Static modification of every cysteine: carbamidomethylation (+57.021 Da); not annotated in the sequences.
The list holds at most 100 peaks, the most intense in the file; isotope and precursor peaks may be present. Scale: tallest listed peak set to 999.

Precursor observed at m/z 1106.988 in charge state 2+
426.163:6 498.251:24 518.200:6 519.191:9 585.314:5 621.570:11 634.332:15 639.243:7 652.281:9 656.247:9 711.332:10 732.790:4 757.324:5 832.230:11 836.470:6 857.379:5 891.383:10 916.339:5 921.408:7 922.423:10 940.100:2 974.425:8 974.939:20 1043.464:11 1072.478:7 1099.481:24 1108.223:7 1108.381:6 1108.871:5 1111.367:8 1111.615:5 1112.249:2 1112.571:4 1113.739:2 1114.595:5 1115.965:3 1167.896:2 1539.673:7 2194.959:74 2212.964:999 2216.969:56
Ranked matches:
1. EHHDHGAPSHITHSGDAHDR (60%)
Neutral mass: 2211.961 Da
Labelled peaks: 498.251 y4, 519.191 b4, 652.281 y6-H2O, 656.247 b5, 757.324 y7, 2212.964 prec

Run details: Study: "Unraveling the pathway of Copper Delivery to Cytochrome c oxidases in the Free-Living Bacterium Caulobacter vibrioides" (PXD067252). The origin of the sample is Caulobacter vibrioides NA1000. The sample: strain: NA1000; material: whole cells. Enzymatic digestion was performed using trypsin. Tandem mass spectra were obtained on timsTOF Pro.